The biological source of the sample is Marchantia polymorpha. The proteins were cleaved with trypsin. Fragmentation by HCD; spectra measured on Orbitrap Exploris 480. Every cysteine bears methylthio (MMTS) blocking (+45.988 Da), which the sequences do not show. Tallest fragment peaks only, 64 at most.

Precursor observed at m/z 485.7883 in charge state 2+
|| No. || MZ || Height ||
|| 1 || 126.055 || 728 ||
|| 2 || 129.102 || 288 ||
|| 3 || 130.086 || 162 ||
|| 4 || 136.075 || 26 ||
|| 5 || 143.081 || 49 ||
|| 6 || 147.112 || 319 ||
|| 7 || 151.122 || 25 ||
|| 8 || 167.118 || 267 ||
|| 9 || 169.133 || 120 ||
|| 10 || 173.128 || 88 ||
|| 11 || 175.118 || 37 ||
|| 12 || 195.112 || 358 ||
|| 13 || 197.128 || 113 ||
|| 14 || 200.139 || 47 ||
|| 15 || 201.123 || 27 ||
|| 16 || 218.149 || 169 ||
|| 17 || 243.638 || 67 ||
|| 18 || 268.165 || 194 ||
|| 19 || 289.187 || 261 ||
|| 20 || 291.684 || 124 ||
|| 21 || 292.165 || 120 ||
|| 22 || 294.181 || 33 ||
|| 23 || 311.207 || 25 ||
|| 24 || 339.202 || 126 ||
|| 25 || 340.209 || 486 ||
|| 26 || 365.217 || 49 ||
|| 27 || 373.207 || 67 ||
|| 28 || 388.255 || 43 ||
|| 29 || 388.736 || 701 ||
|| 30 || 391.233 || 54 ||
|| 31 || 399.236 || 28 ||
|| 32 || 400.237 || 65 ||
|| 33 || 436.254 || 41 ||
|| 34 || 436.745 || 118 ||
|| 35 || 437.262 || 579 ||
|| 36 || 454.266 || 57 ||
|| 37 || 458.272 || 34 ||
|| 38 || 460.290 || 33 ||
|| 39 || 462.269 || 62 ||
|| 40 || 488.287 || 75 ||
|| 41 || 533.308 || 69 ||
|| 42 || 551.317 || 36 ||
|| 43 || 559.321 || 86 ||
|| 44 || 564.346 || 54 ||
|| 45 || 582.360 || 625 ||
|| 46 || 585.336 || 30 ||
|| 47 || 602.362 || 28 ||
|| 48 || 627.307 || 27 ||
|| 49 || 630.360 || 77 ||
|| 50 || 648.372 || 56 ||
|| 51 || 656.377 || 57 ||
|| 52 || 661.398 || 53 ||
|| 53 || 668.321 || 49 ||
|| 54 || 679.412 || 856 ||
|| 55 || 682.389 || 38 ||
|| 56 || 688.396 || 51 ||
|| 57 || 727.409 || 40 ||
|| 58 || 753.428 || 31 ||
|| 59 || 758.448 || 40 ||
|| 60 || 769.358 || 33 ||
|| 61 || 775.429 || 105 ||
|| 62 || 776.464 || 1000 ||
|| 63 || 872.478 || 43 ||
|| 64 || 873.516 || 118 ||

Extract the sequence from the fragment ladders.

Precursor m/z 485.7883 at 2+ works out to 969.562 Da neutral mass.

y series (read from the C-terminus; start 19.018, water plus a proton):
y1 147.112: +128.094 = K
y2 218.149: +71.037 = A
y3 289.187: +71.038 = A
y4 388.255: +99.068 = V
y6 582.360: +194.105 = tentatively P + P
y7 679.412: +97.052 = P
y8 776.464: +97.052 = P
y9 873.516: +97.052 = P
Subtracting the last y ion from MH+: 97.05 = P

b series read N-terminus first; origin at a proton (1.007):
b2 195.112: +194.105 = tentatively P + P
b3 292.165: +97.053 = P
b 682.389: +390.224 = a stretch of undetermined residues
b 753.428: +71.039 = A
Gap between the last b ion and the whole peptide (MH+, less water): 199.13 = tentatively A + K, order unknown

Result: PPPP[194.105 Da]VAAK, incomplete where a mass is shown.

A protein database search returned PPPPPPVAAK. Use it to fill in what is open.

194.105 Da is PP, whose residues add up to 194.106.
Whole peptide: calculated 969.565 Da, measured 969.562.

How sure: 0.99
Ion assignments: 129.102 [y1-H2O] | 130.086 [y1-NH3] | 143.081 [internal AA] | 147.112 [y1] | 167.118 [a2] | 169.133 [internal PV-CO] | 195.112 [b2] | 197.128 [internal PV] | 200.139 [y2-H2O] | 201.123 [y2-NH3] | 218.149 [y2] | 268.165 [internal PVA] | 289.187 [y3] | 291.684 [y6++] | 292.165 [b3] | 294.181 [internal PPV] | 339.202 [internal PVAA] | 340.209 [y7++] | 365.217 [internal PPVA] | 388.255 [y4] | 388.736 [y8++] | 391.233 [internal PPPV] | 436.254 [internal PPVAA] | 437.262 [y9++] | 462.269 [internal PPPVA] | 488.287 [internal PPPPV] | 533.308 [internal PPPVAA] | 559.321 [internal PPPPVA] | 582.360 [y6] | 585.336 [internal PPPPPV] | 679.412 [y7] | 682.389 [b7] | 753.428 [b8] | 776.464 [y8] | 873.516 [y9]